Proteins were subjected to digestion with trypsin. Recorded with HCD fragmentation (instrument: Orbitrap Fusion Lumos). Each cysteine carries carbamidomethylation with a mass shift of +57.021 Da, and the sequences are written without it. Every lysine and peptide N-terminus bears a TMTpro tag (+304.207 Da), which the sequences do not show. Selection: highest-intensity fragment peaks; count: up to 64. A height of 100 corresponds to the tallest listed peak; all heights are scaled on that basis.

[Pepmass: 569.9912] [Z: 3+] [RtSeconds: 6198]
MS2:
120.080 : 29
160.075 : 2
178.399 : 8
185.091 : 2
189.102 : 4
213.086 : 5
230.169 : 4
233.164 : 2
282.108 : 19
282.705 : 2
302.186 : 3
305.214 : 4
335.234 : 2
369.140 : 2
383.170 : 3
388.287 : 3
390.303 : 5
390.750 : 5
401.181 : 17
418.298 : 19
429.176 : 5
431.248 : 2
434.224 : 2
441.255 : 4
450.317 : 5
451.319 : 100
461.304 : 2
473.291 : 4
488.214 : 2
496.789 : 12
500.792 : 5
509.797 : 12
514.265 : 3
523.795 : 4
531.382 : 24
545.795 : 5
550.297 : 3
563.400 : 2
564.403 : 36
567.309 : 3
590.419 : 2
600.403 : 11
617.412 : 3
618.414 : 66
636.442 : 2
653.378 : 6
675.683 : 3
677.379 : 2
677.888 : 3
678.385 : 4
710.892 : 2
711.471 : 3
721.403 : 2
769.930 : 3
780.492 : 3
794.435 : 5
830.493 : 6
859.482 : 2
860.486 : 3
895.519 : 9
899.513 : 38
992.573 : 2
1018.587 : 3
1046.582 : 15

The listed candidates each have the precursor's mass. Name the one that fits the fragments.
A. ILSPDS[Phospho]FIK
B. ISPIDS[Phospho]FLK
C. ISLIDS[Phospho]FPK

A, that is, ILSPDS[Phospho]FIK. Matched ions (b and y): 8 for A, 6 for B and 3 for C.

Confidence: confident
Peak assignments: y1 (451.319), y2 (564.403), y2^2 (282.705), y3 (711.471), b1 (418.298), b2 (531.382), b3 (618.414), b5 (830.493), y4-H3PO4 (780.492), y4-H3PO4^2 (390.750), y5-H3PO4 (895.519), y6-H3PO4 (992.573), y6-H3PO4^2 (496.789), b3-H2O (600.403), b6-H3PO4 (899.513), b7-H3PO4 (1046.582), a1 (390.303), a3 (590.419), SP internal (185.091), PD internal (213.086), imm F (120.080), whole tag (305.214)